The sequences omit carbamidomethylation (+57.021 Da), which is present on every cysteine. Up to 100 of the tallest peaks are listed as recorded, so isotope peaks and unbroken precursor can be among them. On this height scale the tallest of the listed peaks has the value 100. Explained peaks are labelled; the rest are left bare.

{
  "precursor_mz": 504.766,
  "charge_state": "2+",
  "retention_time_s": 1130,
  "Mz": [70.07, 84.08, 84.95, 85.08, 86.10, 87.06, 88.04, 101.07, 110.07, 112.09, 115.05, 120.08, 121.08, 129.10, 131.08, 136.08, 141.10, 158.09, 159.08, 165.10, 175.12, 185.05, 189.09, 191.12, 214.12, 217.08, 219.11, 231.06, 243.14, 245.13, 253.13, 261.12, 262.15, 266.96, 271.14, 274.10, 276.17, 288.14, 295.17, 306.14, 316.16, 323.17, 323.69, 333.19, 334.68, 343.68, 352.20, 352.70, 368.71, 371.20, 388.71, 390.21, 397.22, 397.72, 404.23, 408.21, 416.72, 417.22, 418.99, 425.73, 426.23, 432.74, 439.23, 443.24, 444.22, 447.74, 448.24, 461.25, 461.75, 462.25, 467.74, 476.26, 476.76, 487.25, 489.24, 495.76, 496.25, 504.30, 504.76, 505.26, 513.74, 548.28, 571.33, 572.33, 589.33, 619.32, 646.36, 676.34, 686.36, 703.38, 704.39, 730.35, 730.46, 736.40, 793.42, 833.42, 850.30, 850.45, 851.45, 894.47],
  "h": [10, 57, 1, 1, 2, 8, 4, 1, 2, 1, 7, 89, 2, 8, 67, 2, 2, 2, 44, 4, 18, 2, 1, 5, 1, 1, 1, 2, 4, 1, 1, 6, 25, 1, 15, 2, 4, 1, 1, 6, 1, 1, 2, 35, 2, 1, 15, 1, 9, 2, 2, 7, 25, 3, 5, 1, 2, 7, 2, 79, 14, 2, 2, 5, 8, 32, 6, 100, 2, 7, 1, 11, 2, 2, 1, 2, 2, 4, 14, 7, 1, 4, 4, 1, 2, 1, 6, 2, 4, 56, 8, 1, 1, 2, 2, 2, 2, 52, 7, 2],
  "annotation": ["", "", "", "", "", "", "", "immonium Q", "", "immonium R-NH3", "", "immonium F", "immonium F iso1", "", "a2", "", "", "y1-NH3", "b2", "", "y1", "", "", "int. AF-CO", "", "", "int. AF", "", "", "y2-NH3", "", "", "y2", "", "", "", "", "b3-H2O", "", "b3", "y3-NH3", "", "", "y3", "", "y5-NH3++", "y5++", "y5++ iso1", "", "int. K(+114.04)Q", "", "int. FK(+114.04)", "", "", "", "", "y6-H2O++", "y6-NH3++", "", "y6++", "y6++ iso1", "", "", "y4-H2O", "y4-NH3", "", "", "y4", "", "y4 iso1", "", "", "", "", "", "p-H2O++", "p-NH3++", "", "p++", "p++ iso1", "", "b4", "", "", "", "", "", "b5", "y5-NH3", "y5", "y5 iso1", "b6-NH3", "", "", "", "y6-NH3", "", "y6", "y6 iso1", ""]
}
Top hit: SAFK(+114.04)QASR (very high)
Modified residues: a diglycine remnant of ubiquitin on K4
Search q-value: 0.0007
Source protein: Xanthine dehydrogenase/oxidase (Xdh, Q00519)
Organism: Mus musculus
Precursor neutral mass: 1007.517 Da
Peptide ends: one end was not made by the enzyme

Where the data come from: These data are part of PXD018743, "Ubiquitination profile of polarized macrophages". The sample was sourced from Mus musculus. Sample details: material: macrophages; treatment: lipopolysaccharide; extract: K-ε-GG ubiquitin remnant peptide enrichment. Digested with trypsin. The peptide ions were fragmented by HCD; the mass spectrometer was Q Exactive.